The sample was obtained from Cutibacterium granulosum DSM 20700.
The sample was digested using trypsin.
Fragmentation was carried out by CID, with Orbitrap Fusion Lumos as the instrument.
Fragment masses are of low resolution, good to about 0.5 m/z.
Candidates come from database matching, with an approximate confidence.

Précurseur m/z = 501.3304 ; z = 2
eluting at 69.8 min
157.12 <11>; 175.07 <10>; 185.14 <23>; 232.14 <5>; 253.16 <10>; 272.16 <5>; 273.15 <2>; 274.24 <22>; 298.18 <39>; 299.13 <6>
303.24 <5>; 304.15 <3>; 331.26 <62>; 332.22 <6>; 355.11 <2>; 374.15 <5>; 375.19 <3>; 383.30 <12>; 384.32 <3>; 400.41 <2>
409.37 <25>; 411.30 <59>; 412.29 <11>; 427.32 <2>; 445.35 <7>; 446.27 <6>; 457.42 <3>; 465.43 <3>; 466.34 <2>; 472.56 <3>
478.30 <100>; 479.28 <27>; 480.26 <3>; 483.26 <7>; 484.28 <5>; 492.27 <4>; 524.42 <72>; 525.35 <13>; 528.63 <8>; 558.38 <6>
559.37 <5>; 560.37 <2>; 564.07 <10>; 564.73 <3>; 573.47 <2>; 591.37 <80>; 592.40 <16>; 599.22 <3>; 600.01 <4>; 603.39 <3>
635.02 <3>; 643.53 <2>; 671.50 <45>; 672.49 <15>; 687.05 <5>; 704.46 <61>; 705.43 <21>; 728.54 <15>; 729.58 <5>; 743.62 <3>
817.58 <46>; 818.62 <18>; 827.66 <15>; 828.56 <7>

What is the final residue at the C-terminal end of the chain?
The residue is arginine (R).

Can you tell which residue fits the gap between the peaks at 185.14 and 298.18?
Difference 113.04, in line with leucine or isoleucine (L/I) (residue mass 113.08).

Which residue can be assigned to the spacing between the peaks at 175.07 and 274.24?
The gap amounts to 99.17; the matching residue is valine (V) at residue mass 99.07.

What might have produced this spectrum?
1. ALLLIFGVR, very strong

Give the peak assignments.
157.12 [a2 or y1-H2O], 175.07 [y1], 185.14 [b2], 274.24 [y2], 298.18 [b3], 331.26 [y3], 383.30 [a4], 409.37 [y7++], 411.30 [b4], 412.29 [b4 iso1], 478.30 [y4], 479.28 [y4 iso1], 524.42 [b5], 525.35 [b5 iso1], 591.37 [y5], 592.40 [y5 iso1], 643.53 [a6], 671.50 [b6], 672.49 [b6 iso1], 704.46 [y6], 705.43 [y6 iso1], 728.54 [b7], 729.58 [b7 iso1], 817.58 [y7], 818.62 [y7 iso1], 827.66 [b8], 828.56 [b8 iso1]

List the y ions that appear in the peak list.
y1, y2, y3, y4, y5, y6 and y7.

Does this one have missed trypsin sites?
Missed cleavages: none.

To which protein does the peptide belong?
Aldolase (L860_06580, A0A9X5R138), residues 63 to 71.

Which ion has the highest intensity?
The peak at m/z 478.30 is y4: the last 4 residues (FGVR), charge 1+.